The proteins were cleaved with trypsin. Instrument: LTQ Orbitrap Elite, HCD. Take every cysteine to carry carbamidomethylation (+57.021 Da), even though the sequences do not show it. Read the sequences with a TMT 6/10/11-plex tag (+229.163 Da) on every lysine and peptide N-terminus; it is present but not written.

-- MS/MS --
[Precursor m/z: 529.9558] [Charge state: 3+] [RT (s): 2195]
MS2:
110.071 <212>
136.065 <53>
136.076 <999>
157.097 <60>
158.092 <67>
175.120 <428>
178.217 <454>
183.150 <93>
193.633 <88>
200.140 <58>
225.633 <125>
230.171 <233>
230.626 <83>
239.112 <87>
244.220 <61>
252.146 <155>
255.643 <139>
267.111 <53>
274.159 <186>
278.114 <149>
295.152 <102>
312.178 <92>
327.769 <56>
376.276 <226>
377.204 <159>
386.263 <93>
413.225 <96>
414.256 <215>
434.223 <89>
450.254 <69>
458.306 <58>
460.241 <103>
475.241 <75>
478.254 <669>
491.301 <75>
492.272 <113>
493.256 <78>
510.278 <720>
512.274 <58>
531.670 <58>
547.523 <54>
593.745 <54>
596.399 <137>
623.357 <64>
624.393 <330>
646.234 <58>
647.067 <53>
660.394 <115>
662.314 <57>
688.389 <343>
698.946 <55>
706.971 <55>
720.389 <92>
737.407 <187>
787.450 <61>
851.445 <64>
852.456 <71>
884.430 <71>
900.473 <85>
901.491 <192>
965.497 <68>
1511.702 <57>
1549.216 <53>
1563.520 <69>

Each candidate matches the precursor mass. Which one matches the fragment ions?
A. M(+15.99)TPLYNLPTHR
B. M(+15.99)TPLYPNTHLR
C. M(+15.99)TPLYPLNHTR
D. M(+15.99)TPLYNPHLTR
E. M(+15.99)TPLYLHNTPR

M(+15.99)TPLYNLPTHR (A). Matching b and y ions: 13 for A, 7 for B, 8 for C, 9 for D and 7 for E.

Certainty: near certain, 99%
Ions assigned: 175.120 = y1, 312.178 = y2, 413.225 = y3, 510.278 = y4, 255.643 = y4++, 623.357 = y5, 737.407 = y6, 900.473 = y7, 377.204 = b1, 478.254 = b2, 688.389 = b4, 851.445 = b5, 965.497 = b6, 158.092 = y1-NH3, 295.152 = y2-NH3, 492.272 = y4-H2O, 493.256 = y4-NH3, 720.389 = y6-NH3, 414.256 = b2-CH4SO, 460.241 = b2-H2O, 624.393 = b4-CH4SO, 450.254 = a2, 660.394 = a4, 239.112 = TH internal, 278.114 = YN internal, 110.071 = Imm-H, 136.076 = Imm-Y, 230.171 = tag ion